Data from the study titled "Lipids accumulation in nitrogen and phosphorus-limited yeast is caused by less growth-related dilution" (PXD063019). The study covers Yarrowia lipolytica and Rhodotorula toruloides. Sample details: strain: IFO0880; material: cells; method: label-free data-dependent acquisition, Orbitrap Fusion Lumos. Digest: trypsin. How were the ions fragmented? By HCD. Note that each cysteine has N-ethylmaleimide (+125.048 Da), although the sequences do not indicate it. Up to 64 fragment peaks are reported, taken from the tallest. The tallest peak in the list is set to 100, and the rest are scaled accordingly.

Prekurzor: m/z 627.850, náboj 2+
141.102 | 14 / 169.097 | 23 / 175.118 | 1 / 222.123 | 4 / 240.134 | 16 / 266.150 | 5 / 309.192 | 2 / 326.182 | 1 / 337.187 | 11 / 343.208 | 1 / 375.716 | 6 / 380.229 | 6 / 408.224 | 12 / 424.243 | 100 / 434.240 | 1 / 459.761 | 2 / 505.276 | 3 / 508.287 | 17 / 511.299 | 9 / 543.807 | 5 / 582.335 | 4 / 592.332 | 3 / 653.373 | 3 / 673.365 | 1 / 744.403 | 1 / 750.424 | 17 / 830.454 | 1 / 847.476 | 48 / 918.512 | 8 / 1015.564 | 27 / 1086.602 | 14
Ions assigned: 141.10 [a2], 169.10 [b2], 175.12 [y1], 222.12 [b3-H2O], 240.13 [b3], 266.15 [internal-PAP], 309.19 [a4], 326.18 [y3-NH3], 337.19 [b4], 343.21 [y3], 375.72 [y8^2], 380.23 [a5], 408.22 [b5], 424.24 [y9^2], 434.24 [internal-PAPAP], 459.76 [y10^2], 505.28 [b6], 508.29 [y11^2], 511.30 [y5], 543.81 [y12^2], 582.34 [y6], 592.33 [y13^2], 653.37 [y7], 673.37 [b8], 744.40 [b9], 750.42 [y8], 830.45 [y9-NH3], 847.48 [y9], 918.51 [y10], 1015.56 [y11], 1086.60 [y12]
Candidate sequences:
1. APAPAPPAAPAPAR [99%]
Modifications: none; Calculated monoisotopic mass: 1253.6881 Da; Explained intensity: 100%; Bonds covered: 11 of 13; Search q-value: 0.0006; Neutral mass: 1253.685 Da; Termini: one end was not made by the enzyme; Residues the ladder does not order: P10-A11, P12-A13